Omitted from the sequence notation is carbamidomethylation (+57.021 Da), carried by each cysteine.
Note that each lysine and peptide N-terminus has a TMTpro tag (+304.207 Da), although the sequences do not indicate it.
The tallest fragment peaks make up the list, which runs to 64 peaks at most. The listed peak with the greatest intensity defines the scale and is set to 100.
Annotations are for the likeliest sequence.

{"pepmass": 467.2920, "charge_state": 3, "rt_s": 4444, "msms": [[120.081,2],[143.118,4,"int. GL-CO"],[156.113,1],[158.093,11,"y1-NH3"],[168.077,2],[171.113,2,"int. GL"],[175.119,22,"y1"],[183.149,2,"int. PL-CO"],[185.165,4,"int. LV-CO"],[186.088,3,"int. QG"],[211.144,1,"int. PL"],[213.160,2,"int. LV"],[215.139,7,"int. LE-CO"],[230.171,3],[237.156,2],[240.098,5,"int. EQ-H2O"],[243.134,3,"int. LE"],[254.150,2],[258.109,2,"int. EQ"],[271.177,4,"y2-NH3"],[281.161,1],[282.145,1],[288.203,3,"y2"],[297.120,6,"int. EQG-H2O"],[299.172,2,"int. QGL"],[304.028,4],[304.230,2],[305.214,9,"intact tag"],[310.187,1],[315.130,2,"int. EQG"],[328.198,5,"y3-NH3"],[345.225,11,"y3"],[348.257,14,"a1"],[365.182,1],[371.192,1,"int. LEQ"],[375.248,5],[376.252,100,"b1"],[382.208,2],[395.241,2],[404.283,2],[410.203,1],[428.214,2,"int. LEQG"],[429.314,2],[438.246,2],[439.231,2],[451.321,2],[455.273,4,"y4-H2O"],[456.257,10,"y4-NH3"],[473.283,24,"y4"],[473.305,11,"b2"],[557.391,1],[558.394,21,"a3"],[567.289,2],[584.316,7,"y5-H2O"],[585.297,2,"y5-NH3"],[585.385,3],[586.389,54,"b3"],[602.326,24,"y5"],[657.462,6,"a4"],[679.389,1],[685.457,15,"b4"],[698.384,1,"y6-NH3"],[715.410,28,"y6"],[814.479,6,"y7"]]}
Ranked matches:
1. APLVLEQGLR - near certain, 99%
Molecular formula: C57[13C]7H111N15[15N]2O17
Calculated monoisotopic mass: 1398.8519 Da
Backbone bonds with an ion: 9 of 9
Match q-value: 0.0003
Source protein: Hydroxymethylglutaryl-CoA synthase, mitochondrial (Hmgcs2, P22791)
Position in protein: 222-231
Species: Rattus norvegicus
Order not fixed by the main ion series: none

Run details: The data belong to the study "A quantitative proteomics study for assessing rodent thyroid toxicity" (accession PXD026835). Biological source: Rattus norvegicus. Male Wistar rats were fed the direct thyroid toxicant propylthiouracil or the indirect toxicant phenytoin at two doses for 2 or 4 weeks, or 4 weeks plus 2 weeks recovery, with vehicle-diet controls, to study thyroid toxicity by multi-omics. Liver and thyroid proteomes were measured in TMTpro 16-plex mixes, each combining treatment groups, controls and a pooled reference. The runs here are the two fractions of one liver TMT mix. The sample: strain: Wistar (RjHan:WI), male; material: liver; fraction: 1. Digestion was done with trypsin. Instrument used: Q Exactive HF. Fragmentation used: HCD.